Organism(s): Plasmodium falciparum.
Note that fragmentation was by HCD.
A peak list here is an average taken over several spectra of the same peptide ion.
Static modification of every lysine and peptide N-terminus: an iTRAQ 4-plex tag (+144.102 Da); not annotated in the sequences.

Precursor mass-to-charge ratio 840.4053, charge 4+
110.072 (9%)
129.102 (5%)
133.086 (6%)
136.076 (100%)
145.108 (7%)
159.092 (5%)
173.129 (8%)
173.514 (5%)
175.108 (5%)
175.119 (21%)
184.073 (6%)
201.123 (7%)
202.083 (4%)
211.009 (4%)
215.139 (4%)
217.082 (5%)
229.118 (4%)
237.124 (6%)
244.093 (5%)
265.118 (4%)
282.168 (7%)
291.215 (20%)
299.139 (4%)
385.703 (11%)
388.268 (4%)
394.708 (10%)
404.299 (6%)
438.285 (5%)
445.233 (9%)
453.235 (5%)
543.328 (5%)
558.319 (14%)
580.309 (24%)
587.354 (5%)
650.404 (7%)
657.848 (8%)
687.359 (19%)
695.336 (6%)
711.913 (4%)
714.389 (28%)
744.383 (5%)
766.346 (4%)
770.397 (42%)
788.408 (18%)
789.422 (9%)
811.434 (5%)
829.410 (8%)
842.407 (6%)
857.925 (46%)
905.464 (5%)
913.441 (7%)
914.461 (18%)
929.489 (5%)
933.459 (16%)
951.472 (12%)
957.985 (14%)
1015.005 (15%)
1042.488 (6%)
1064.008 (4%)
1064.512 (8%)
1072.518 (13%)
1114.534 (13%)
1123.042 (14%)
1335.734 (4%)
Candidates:
1. HYLETYYTDNSIGDDLKEAFDYIER (confident, 99%)
Formula: C146[13C]6H220N34[15N]2O50
What each peak is:
mz,ion
175.119,y1
580.309,y4
695.336,y5
842.407,y6
913.441,y7
1042.488,y8
657.848,y9(2+)
714.389,y10(2+)
829.410,y12(2+)
857.925,y13(2+)
914.461,y14(2+)
957.985,y15(2+)
1015.005,y16(2+)
1072.518,y17(2+)
1123.042,y18(2+)
282.168,b1
445.233,b2
558.319,b3
687.359,b4
788.408,b5
394.708,b5(2+)
951.472,b6
1114.534,b7
766.346,b11(2+)
905.464,y14-18(2+)
1064.008,y17-17(2+)
770.397,b5-18
385.703,b5-18(2+)
933.459,b6-18
173.129,internal SI-28
184.073,internal NS-18
201.123,internal SI
202.083,internal NS
217.082,internal TD
229.118,internal DL
237.124,internal TY-28
265.118,internal TY
110.072,imm(H)
136.076,imm(Y)
145.108,intact tag
789.422,b5 13C
1064.512,y17-17(2+) 13C